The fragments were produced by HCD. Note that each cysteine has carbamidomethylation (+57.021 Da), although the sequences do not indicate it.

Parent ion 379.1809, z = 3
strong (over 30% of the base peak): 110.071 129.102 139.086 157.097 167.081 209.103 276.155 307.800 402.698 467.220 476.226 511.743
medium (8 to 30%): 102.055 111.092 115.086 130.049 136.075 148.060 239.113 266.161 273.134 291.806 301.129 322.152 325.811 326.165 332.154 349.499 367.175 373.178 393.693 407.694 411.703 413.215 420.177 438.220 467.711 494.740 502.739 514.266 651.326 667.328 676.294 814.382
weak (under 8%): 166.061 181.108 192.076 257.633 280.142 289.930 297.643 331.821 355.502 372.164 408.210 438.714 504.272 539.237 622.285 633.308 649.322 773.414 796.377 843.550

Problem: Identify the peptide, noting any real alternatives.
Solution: (ac)-AAHYHTHKE
Match probability: 99%
Close rivals: none found

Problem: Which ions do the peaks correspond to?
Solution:
102.055,imm(E)
110.071,imm(H)
130.049,y1-H2O
136.075,imm(Y)
148.060,y1
157.097,a2
167.081,b2-H2O
181.108,internal AH-CO
209.103,internal AH
239.113,internal HT
257.633,y4++
266.161,internal HK
273.134,internal HY-CO
276.155,y2
301.129,internal HY
322.152,b3
326.165,y5++
372.164,internal AHY
373.178,p-H2O+++
407.694,y6++
413.215,y3
467.220,y7-H2O++
467.711,y7-NH3++
476.226,y7++
494.740,b8++
502.739,y8-H2O++
504.272,internal HTHK
511.743,y8++
514.266,y4
539.237,internal HYHT
622.285,b5
633.308,y5-H2O
651.326,y5
796.377,y6-H2O
814.382,y6

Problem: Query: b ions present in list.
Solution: b3, b5 and b8.

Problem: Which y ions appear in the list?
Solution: y1, y2, y3, y4, y5, y6, y7 and y8.